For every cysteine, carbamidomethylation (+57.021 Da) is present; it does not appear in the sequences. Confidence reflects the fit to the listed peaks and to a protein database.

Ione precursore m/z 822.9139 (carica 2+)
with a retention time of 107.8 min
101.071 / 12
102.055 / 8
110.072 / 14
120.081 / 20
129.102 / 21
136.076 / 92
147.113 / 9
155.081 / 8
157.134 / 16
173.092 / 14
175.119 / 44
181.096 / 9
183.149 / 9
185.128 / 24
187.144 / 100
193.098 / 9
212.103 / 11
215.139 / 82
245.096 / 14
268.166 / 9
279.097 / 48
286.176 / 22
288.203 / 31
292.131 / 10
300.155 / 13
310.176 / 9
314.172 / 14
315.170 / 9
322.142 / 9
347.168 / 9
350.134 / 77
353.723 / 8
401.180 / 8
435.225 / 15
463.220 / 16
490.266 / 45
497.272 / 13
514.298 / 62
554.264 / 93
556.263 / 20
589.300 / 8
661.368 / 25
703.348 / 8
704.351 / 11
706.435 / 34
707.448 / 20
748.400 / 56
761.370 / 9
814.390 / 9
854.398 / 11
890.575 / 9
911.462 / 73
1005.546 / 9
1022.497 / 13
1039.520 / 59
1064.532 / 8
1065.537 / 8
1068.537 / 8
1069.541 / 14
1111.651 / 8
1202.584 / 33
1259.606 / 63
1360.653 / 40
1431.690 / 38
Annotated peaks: [(147.113, "y1 +K"), (310.176, "y2 +Y"), (554.264, "y4 +PM[Oxidation]"), (279.097, "b2 +YD"), (350.134, "b3 +A"), (463.220, "b4 +L"), (129.102, "y1-H2O"), (490.266, "y4-CH4SO"), (322.142, "a3"), (435.225, "a4"), (300.155, "internal DAL"), (136.076, "imm. Y")]
Top candidate: YDALITSN[Deamidated]LVPM[Oxidation]YK 75% / YDALITSN[Deamidated]LVP[Oxidation]MYK 15%
Same sequence; the site is what is uncertain.
Taxon: Mus musculus | Observed mass: 1643.813 Da

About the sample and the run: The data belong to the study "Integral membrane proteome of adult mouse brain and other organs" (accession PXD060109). The origin of the sample is Mus musculus. Sample details: genotype: wild type; material: kidney; extract: integral membrane fraction (carbonate-extracted); time: adult. Protease used: trypsin.